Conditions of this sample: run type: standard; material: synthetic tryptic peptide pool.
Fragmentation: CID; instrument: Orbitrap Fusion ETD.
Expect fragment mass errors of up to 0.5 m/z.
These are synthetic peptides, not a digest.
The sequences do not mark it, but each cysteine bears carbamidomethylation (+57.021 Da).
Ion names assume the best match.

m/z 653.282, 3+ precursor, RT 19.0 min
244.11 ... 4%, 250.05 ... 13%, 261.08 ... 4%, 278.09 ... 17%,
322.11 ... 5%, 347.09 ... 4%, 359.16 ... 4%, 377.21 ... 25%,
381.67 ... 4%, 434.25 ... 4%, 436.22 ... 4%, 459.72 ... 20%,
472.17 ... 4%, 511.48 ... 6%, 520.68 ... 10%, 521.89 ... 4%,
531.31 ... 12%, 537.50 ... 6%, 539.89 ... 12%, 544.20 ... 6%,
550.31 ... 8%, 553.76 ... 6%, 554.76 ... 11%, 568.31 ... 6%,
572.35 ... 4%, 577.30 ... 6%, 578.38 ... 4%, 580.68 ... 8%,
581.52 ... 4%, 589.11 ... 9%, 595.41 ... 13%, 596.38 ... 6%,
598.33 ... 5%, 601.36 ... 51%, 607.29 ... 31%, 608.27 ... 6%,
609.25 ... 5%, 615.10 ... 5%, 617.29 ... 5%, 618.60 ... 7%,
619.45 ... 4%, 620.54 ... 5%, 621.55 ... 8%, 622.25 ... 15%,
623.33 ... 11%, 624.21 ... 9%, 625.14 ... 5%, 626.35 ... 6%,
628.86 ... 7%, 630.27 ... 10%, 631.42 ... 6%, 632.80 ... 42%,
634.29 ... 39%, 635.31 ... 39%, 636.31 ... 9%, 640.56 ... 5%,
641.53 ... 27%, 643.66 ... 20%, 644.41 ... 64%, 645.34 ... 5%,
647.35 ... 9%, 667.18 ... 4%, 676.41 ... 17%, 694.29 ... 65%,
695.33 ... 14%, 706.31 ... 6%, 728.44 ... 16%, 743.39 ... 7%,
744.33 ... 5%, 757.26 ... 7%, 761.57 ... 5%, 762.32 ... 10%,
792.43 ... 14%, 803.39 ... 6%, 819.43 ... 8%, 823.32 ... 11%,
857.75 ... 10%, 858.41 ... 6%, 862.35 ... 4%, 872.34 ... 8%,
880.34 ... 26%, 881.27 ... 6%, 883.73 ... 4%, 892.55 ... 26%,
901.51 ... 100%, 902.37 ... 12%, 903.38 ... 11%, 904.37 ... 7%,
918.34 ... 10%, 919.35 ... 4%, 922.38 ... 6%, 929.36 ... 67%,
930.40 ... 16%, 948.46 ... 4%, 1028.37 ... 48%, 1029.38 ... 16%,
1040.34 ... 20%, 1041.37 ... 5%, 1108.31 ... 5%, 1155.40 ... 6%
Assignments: 322.11 y2 +FR; 436.22 y3 +N; 550.31 y4 +N; 607.29 y5 +G; 694.29 y6 +S; 823.32 y7 +E; 880.34 y8 +G; 1040.34 y9 +C; 520.68 y9++; 1155.40 y10 +D; 728.44 y12++ +HY; 792.43 y13++ +K; 857.75 y14++ +M; 901.51 y15++ +S; 601.36 y15+++; 634.29 y16+++ +V; 244.11 b3 +GVS; 803.39 b7; 918.34 b8 +D; 459.72 b8++; 539.89 b9++ +C; 568.31 b10++ +G; 632.80 b11++ +E; 676.41 b12++ +S; 622.25 b6-H2O; 595.41 b16+++ or y15-H2O+++; 892.55 b16++ or y15-H2O++; 647.35 prec-H2O+++; 608.27 y5 isotope; 695.33 y6 isotope; 881.27 y8 isotope; 919.35 b8 isotope; 1041.37 y9 isotope
Leading candidate: GVSMKHYDCGESGNNFR
Confidence: very high
PTMs: only the fixed ones | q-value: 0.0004 | Measured neutral mass: 1956.824 Da | Termini: one end was not made by the enzyme